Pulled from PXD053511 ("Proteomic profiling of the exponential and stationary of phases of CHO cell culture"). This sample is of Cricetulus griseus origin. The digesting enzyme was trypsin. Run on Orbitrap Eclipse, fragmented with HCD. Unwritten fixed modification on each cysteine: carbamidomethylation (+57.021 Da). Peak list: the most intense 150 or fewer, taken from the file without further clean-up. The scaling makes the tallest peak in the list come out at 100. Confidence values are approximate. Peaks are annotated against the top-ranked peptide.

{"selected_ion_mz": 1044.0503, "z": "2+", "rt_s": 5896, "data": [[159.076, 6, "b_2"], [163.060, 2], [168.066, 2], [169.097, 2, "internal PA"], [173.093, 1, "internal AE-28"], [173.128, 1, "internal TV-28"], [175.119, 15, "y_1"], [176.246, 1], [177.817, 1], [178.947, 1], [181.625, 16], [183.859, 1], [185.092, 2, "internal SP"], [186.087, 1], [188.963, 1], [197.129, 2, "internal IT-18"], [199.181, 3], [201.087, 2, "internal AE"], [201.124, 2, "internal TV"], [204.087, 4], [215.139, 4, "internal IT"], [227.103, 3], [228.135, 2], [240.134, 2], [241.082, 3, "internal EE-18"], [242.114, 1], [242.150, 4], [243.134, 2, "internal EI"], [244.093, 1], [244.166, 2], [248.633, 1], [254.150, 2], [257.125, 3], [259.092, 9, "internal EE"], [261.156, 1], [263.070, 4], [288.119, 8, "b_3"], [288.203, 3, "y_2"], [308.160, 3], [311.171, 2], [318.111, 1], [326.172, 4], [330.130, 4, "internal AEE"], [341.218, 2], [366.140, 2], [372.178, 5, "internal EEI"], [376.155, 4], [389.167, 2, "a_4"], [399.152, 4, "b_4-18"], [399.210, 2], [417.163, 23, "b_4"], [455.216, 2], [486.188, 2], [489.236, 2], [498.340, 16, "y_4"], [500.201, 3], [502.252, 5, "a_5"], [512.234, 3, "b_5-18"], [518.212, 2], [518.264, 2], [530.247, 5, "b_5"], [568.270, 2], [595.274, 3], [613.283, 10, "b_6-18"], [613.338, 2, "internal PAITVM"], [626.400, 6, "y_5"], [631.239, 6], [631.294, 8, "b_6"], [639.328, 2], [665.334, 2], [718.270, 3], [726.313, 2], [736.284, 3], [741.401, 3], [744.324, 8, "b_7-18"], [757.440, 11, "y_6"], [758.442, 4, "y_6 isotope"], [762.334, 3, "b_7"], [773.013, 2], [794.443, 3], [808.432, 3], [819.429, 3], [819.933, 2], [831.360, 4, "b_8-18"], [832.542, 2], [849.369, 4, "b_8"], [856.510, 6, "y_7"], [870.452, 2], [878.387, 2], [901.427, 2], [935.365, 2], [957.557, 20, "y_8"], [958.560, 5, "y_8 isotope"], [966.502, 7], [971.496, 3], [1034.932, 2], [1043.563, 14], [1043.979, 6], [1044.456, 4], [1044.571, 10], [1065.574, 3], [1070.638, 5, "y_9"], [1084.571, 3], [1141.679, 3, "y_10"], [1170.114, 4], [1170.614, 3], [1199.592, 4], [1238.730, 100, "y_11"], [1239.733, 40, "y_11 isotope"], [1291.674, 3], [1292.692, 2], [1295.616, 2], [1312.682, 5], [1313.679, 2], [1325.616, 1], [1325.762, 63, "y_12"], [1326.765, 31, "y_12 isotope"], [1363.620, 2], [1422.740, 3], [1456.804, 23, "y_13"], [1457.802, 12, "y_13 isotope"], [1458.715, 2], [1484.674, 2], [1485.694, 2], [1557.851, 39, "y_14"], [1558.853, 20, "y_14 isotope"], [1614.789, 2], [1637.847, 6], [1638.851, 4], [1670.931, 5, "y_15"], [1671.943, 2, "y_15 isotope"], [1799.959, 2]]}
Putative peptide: SAEEITMSPAITVMQPILR (99%)
Precursor mass error: +2.8 ppm; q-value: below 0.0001; Neutral mass: 2086.086 Da